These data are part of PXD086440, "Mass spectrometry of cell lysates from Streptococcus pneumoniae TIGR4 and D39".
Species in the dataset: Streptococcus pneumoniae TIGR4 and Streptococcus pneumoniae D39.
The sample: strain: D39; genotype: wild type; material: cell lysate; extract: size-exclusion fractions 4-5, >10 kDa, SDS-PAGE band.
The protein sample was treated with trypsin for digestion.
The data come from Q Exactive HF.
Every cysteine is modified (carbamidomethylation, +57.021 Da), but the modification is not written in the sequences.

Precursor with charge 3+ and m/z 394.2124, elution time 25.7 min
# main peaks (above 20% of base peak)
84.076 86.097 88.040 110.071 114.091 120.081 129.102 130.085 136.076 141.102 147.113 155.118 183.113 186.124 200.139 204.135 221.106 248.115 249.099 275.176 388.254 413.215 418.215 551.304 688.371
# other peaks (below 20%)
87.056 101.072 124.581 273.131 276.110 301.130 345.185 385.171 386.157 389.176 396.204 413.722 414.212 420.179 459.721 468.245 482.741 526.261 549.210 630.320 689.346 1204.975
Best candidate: NIQHHYLAGK
Posterior probability: 99%
Elemental formula: C53H81N17O14
Calculated mass: 1179.6149 Da
Mass error: +0.4 ppm
Intensity explained: 57%
Taxon: Streptococcus pneumoniae
Fragment ions: L/I immonium at 86.097 | H immonium at 110.071 | a2 at 200.139 | y1-H2O at 129.102 | Y immonium at 136.076 | y2 at 204.135 | y3 at 275.176 | y1-NH3 at 130.085 | y1 at 147.113 | y2-H2O at 186.124 | y4 at 388.254 | y6 at 688.371 | y7++ at 413.215 | a1 at 87.056 | int HYL at 414.212 | b5 at 630.320 | Q immonium at 101.072 | int HY at 301.130